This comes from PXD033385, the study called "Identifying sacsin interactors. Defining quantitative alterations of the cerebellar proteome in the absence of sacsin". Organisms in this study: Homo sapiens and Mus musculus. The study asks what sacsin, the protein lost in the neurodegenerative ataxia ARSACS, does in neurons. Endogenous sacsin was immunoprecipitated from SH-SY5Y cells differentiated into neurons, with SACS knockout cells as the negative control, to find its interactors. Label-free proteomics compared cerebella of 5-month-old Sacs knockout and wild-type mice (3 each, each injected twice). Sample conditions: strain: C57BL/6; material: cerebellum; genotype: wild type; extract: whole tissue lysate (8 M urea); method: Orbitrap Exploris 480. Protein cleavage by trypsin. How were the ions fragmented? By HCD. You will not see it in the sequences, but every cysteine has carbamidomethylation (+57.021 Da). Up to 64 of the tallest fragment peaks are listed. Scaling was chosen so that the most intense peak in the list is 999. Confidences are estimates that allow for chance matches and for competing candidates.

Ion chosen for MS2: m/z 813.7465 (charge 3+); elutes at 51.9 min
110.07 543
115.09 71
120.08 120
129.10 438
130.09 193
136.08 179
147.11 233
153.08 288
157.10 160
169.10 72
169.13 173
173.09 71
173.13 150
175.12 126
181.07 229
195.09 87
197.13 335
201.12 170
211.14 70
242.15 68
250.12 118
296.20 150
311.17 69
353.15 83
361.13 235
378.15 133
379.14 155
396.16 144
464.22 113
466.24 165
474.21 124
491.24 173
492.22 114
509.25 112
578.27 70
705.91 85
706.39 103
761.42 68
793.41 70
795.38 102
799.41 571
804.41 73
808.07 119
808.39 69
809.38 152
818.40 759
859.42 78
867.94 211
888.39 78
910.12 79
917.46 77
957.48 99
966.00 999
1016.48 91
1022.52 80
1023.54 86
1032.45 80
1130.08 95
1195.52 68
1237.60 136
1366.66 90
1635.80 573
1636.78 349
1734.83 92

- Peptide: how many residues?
  23 residues in total.

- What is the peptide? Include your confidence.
  (carb)-HGGTIPVVPTAEFQDRISGASEK
Probability correct: 0.90

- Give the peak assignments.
  110.07 = Imm-H, 120.08 = Imm-F, 129.10 = y1-H2O, 130.09 = y1-NH3, 147.11 = y1, 153.08 = a1, 169.13 = internal PV-CO, 173.09 = y3-H2O²⁺, 173.13 = internal IS-CO, 181.07 = b1, 197.13 = internal PV, 201.12 = internal IS, 211.14 = internal IP, 296.20 = internal PVV, 378.15 = b4-H2O, 396.16 = b4, 474.21 = y5-NH3, 491.24 = y5, 509.25 = b5, 578.27 = y6, 808.07 = p-NH3³⁺, 809.38 = y15-H2O²⁺, 818.40 = y15²⁺, 859.42 = y16-NH3²⁺, 867.94 = y16²⁺, 917.46 = y17²⁺, 957.48 = y18-NH3²⁺, 966.00 = y18²⁺, 1022.52 = y19²⁺, 1130.08 = y22²⁺, 1237.60 = y11, 1366.66 = y12, 1635.80 = y15

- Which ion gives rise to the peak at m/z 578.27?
  m/z 578.27 is due to y6, that is, the last 6 residues (SGASEK), charge 1+.

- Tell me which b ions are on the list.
  b1, b4 and b5.

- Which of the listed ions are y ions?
  y1, y5, y6, y11, y12, y15, y16, y17, y18, y19 and y22.